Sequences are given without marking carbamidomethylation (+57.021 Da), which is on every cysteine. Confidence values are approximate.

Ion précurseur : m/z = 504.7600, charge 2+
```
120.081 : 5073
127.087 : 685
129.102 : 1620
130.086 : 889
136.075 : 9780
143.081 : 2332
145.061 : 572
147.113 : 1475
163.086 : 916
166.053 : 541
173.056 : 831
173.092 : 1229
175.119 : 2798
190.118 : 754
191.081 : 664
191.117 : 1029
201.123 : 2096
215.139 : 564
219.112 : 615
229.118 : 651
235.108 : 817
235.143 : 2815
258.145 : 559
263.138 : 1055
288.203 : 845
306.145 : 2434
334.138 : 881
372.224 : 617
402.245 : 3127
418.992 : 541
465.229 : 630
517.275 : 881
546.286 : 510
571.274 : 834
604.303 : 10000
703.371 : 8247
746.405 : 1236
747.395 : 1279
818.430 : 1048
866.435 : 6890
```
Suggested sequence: [Carbamyl]-VYVSDNIR [90%]
Calculated mass: 1007.5036 Da; Precursor mass error: +1.8 ppm; Intensity explained: 64%; Bond coverage: 7 of 7; From protein: Nuclear pore membrane glycoprotein 210 (NUP210, Q8TEM1); Location: 380-387; Organism: Homo sapiens; Neutral mass: 1007.505 Da; Order taken from the database: none
Marked peaks: 604.303 -> y_5, 136.075 -> immonium Y, 703.371 -> y_6, 866.435 -> y_7, 402.245 -> y_3, 235.143 -> int(YV-CO), 175.119 -> y_1, 306.145 -> b_2, 143.081 -> b_1, 263.138 -> int(YV), 517.275 -> y_4, 288.203 -> y_2

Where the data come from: Sample organism: Homo sapiens. Protease: trypsin. Fragmentation technique: HCD.